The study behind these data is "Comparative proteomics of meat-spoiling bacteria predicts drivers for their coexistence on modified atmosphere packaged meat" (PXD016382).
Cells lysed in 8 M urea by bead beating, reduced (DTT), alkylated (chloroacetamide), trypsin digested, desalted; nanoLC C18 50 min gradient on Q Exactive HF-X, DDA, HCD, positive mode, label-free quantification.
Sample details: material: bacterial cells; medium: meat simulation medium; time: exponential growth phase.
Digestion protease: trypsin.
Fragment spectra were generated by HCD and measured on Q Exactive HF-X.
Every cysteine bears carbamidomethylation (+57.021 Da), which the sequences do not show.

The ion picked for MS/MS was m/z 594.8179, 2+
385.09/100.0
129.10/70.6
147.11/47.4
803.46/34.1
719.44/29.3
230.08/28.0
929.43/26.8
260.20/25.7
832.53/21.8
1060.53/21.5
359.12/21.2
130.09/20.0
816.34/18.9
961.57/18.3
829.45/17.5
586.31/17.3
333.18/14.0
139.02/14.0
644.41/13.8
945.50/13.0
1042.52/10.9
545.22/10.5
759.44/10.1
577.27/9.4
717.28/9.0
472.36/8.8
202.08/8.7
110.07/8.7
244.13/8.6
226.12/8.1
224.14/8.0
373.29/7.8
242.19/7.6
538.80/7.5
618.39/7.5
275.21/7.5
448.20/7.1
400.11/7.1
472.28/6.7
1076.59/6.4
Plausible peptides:
* KDGEN(+0.98)GDVILK: very strong, 99%
Mods: deamidation on N5; Formula: C50H85N13O20; Calculated mass: 1187.6034 Da; Mass error: +15.0 ppm; Cleavages seen: 8 of 10; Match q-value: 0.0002; Measured neutral mass: 1187.621 Da
Interpreted peaks:
- y1, 147.11
- y2, 260.20
- y3, 373.29
- y4, 472.36
- y6, 644.41
- y7, 759.44
- y9, 945.50
- y10, 1060.53
- b2, 244.13
- b5, 545.22
- b7, 717.28
- b8, 816.34
- b9, 929.43
- b10, 1042.52
- y1-H2O, 129.10
- y1-NH3, 130.09
- y2-H2O, 242.19
- b2-H2O, 226.12
- p-NH3²⁺, 586.31
- internal-GEN(+0.98)G, 359.12